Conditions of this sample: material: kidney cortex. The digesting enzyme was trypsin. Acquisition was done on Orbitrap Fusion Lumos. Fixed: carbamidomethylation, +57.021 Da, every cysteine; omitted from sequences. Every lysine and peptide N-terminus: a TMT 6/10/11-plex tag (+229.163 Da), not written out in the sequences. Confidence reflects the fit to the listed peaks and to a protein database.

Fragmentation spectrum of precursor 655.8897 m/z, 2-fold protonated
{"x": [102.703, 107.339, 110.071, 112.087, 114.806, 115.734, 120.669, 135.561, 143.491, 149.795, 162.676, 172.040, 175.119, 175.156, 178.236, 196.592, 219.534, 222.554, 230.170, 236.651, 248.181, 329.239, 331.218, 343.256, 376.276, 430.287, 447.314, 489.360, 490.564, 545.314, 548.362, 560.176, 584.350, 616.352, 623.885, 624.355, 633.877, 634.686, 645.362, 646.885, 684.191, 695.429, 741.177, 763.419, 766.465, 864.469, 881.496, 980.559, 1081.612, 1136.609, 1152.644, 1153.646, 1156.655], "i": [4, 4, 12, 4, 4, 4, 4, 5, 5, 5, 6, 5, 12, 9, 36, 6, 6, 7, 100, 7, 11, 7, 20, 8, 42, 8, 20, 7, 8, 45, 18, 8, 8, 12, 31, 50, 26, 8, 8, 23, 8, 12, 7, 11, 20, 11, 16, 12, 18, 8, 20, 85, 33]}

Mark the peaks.
376.276 y1 +K
447.314 y2 +A
548.362 y3 +T
695.429 y4 +F
766.465 y5 +A
881.496 y6 +D
980.559 y7 +V
331.218 b1 +T
430.287 b2 +V
545.314 b3 +D
616.352 b4 +A
763.419 b5 +F
864.469 b6 +T
646.885 precursor-H2O^2+
230.170 cleaved tag

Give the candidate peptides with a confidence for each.
TVDAFTAK, 99%

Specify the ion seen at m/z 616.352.
Assignment for m/z 616.352: b4, i.e. the first 4 residues (TVDA), charge 1+.

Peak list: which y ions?
y1, y2, y3, y4, y5, y6 and y7.